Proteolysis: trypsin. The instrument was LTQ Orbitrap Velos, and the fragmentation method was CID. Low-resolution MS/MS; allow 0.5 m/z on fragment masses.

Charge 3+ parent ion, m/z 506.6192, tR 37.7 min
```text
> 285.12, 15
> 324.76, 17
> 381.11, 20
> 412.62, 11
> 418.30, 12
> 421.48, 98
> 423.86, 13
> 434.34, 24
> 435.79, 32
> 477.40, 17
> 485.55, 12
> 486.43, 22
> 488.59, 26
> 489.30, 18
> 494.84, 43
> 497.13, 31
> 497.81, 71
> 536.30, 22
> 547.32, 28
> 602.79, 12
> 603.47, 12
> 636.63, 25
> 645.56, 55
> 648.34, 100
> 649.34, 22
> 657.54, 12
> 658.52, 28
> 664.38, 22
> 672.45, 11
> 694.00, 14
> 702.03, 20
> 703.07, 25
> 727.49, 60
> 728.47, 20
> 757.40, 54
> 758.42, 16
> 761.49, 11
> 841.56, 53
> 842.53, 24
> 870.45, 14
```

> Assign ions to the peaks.
434.34 → y4
547.32 → y5
648.34 → y6
324.76 → y6 2+
761.49 → y7
381.11 → y7 2+
645.56 → y12 2+
703.07 → y13 2+
757.40 → b7
870.45 → b8
435.79 → b8 2+
694.00 → y13-H2O 2+
477.40 → b9-H2O 2+
486.43 → b9 2+ or y9-H2O 2+
649.34 → y6 isotope
758.42 → b7 isotope

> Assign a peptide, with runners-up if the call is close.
{"LDTKAEVITIDATK": 0.99}

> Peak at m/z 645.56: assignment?
Ion y12 2+ is the peak at m/z 645.56: the last 12 residues (TKAEVITIDATK), charge 2+.

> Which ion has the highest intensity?
m/z 648.34 is due to y6, that is, the last 6 residues (TIDATK), charge 1+.

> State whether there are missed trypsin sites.
1, on the C-terminal side of K4.

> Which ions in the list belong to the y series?
y4, y5, y6, y7, y12 and y13.